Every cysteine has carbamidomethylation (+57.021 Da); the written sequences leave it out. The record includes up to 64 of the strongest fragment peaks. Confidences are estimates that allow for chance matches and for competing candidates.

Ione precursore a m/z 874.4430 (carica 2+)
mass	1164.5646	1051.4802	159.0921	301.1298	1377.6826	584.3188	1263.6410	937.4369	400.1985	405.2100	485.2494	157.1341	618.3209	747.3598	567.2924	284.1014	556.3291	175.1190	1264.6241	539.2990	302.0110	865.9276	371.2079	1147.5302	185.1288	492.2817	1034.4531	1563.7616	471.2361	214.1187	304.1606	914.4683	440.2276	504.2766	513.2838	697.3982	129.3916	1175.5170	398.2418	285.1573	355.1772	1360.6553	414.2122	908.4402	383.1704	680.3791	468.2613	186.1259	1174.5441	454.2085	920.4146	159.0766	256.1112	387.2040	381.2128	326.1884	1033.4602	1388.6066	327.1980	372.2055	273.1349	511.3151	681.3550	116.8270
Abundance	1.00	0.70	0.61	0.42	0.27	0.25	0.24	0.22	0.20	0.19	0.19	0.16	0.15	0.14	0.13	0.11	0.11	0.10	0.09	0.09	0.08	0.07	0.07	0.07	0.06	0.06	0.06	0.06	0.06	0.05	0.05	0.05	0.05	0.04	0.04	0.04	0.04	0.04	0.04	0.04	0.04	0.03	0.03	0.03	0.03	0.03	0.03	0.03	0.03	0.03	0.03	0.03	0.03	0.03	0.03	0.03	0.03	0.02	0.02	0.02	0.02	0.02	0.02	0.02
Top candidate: AIWNVINW[Trp->Kynurenin]ENVTER (0.90)
Calculated mass: 1746.8689 Da; Precursor mass error: +1.4 ppm; Share of listed intensity explained: 82%; Protein match: Superoxide dismutase [Mn], mitochondrial (SOD2, P04179); Measured neutral mass: 1746.871 Da
Peaks accounted for:
- 175.1190: y1 +R
- 304.1606: y2 +E
- 405.2100: y3 +T
- 504.2766: y4 +V
- 618.3209: y5 +N
- 747.3598: y6 +E
- 937.4369: y7 +W[Trp->Kynurenin]
- 1051.4802: y8 +N
- 1164.5646: y9 +I
- 1263.6410: y10 +V
- 1377.6826: y11 +N
- 1563.7616: y12 +W
- 185.1288: b2 +AI
- 371.2079: b3 +W
- 485.2494: b4 +N
- 584.3188: b5 +V
- 697.3982: b6 +I
- 387.2040: y3-H2O
- 920.4146: y7-NH3
- 1033.4602: y8-H2O
- 1034.4531: y8-NH3
- 1147.5302: y9-NH3
- 1360.6553: y11-NH3
- 567.2924: b5-NH3
- 680.3791: b6-NH3
- 157.1341: a2
- 865.9276: p-NH3 2+
- 214.1187: internal NV
- 273.1349: internal WN-CO
- 301.1298: internal WN
- 400.1985: internal WNV
- 414.2122: internal IWN
- 513.2838: internal IWNV
- 159.0921: W immonium

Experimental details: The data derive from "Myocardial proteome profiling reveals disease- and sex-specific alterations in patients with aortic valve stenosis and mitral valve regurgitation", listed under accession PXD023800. In terms of species, the sample is from Homo sapiens. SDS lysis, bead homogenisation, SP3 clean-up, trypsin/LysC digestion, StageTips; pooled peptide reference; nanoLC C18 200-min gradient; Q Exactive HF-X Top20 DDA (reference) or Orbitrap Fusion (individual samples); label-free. The sample: run type: pooled QC; method: Q Exactive HF-X, label-free data-dependent acquisition, unfractionated. Enzyme: trypsin. Peptides were fragmented with HCD.